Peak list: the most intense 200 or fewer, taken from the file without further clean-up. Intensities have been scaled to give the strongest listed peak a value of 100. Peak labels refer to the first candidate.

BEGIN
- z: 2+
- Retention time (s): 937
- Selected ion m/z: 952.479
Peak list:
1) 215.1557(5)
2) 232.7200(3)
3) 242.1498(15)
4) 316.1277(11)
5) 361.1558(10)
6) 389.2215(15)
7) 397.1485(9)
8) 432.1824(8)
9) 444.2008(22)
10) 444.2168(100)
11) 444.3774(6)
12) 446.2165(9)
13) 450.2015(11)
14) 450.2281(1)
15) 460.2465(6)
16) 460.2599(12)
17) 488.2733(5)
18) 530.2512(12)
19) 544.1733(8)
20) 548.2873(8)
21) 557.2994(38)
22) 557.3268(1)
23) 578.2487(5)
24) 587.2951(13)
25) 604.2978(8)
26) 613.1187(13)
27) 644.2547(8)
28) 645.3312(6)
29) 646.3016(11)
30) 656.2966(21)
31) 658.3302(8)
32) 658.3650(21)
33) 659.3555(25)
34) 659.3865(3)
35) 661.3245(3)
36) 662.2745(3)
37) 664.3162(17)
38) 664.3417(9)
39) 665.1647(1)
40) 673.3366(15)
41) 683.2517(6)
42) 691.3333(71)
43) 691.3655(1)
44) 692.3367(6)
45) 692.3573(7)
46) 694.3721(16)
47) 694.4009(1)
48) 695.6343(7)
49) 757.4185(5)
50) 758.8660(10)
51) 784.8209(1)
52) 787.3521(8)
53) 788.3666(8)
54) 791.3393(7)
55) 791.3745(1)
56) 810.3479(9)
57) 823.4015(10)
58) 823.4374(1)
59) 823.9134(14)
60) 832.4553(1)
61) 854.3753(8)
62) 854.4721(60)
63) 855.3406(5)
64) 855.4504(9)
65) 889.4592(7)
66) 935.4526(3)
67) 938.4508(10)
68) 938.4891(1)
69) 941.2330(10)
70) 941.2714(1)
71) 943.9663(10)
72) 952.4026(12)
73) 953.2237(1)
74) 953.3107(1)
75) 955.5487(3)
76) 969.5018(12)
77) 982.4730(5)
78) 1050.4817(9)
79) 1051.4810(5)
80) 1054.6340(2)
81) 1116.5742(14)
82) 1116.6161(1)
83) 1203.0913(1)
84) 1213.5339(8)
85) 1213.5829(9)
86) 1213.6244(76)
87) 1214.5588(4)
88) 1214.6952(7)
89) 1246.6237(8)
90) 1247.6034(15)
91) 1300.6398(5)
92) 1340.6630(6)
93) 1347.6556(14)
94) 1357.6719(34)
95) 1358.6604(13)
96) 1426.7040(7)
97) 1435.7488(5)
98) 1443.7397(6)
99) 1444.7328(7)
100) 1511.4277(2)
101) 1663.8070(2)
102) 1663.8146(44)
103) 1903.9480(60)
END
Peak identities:
b2: 242.1498
b3: 389.2215
y4: 444.2168
b4: 460.2599
y5: 557.2994
b6: 604.2978
y6: 658.3650
b7-H2O: 673.3366
b7: 691.3333
b7 13C: 692.3367
y7: 757.4185
y16-NH3^2: 823.4015
y8: 854.4721
b9: 935.4526
precursor-NH3^2: 943.9663
y9: 969.5018
b10: 1050.4817
b10 13C: 1051.4810
y10: 1116.5742
y11: 1213.6244
b12: 1246.6237
y12: 1300.6398
y13-NH3: 1340.6630
b13: 1347.6556
y13: 1357.6719
y14-H2O: 1426.7040
y14: 1444.7328
precursor: 1903.9480
Peptide matches: {"[+57.0215]-AIFASGSPFDPVTLPDGR": "70%", "anything else": "30%"}
Neutral mass: 1902.943 Da

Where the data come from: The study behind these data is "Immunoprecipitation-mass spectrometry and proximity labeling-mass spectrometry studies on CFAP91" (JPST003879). Organism: Mus musculus. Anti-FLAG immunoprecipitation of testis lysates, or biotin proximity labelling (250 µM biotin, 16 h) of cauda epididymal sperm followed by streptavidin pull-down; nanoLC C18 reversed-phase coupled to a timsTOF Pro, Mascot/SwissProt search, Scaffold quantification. Sample conditions: method: nanoLC-MS/MS, timsTOF Pro. Proteolysis: trypsin.